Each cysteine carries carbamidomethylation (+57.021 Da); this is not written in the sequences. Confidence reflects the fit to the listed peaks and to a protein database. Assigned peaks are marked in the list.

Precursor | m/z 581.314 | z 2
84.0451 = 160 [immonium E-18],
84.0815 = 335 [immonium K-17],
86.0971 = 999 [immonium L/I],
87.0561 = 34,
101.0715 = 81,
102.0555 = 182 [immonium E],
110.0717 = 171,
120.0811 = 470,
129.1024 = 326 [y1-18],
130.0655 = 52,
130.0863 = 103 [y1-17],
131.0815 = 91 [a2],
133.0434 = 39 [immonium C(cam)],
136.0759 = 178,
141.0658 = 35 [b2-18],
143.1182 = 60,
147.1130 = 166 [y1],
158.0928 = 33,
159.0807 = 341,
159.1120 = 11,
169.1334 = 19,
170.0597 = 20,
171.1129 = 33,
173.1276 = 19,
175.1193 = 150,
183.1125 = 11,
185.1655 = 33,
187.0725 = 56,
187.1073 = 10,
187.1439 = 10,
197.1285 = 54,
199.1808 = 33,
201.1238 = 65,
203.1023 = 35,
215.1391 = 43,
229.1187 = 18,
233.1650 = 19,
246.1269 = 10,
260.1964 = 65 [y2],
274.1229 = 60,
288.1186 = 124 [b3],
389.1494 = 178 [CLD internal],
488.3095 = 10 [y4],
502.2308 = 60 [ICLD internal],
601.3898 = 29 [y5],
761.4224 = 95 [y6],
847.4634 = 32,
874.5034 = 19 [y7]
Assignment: TGEICLDILK 99%
Modifications: only the fixed ones; Chemical formula: C50H88N12O17S; Intensity explained: 58%; Precursor neutral mass: 1160.613 Da; Stretches of unproven order: T1-E3, D7-I8

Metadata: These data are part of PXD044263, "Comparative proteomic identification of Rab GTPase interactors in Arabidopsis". Material from Arabidopsis thaliana was analysed. The peptides come from proteins digested with trypsin. Acquisition was done on Q Exactive.